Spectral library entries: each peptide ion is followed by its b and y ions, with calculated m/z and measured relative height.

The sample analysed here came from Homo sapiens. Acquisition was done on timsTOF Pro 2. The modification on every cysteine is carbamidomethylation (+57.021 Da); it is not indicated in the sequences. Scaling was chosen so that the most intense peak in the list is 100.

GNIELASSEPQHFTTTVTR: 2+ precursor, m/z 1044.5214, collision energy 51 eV
414.20 100.00 = b4
476.28 56.20 = y4
527.28 40.16 = b5
577.33 47.39 = y5
598.32 67.09 = b6
678.38 19.27 = y6
685.35 33.74 = b7
772.38 35.35 = b8
825.45 46.58 = y7
901.43 33.74 = b9
962.51 44.97 = y8
1090.56 20.48 = y9
1187.62 38.55 = y10
1316.66 20.48 = y11
1490.72 21.69 = y13
1561.76 12.85 = y14
1674.84 4.42 = y15

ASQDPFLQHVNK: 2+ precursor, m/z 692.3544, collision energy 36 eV
360.22 100.00 = y3
402.16 32.10 = b4
497.28 34.16 = y4
625.34 67.92 = y5
738.43 26.34 = y6
885.49 34.16 = y7
887.43 31.69 = b8
982.55 74.07 = y8
1097.57 25.10 = y9

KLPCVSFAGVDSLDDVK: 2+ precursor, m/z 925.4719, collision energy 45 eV
361.21 63.28 = y3
476.24 67.72 = y4
589.32 53.81 = y5
598.34 100.00 = b5
791.38 37.35 = y7
903.48 15.19 = b8
947.47 27.86 = y9
1018.51 56.35 = y10
1174.59 52.54 = b11
1252.61 15.19 = y12
1351.67 44.95 = y13

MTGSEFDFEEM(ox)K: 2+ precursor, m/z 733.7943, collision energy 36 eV
294.15 100.00 = y2
506.19 64.06 = b5
552.23 13.77 = y4
653.26 65.87 = b6
699.30 41.92 = y5
814.33 46.70 = y6
961.40 72.46 = y7
1090.44 37.72 = y8
1234.49 55.08 = y10
1320.48 41.92 = b11

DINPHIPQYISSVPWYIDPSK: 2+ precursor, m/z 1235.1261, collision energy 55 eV
331.20 39.14 = y3
577.27 68.46 = b5
690.36 100.00 = b6
722.37 77.20 = y6
1005.50 98.93 = y8

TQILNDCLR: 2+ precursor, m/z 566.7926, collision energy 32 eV
448.23 67.97 = y3
563.26 54.69 = y4
677.30 65.62 = y5
790.39 60.16 = y6
903.47 100.00 = y7

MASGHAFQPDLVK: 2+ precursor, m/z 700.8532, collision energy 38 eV
359.27 57.13 = y3
484.20 56.59 = b5
555.23 35.16 = b6
571.34 14.28 = y5
699.40 47.24 = y6
702.30 35.16 = b7
830.36 100.00 = b8
846.47 57.71 = y7
917.51 57.13 = y8
927.41 29.13 = b9
1042.44 20.32 = b10
1054.57 39.55 = y9
1155.53 21.42 = b11

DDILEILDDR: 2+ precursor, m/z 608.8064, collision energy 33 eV
290.15 37.26 = y2
344.15 81.40 = b3
405.17 9.72 = y3
457.23 57.08 = b4
518.26 38.45 = y4
631.34 29.96 = y5
699.36 47.36 = b6
760.38 46.14 = y6
812.44 36.43 = b7
873.47 100.00 = y7
986.55 37.65 = y8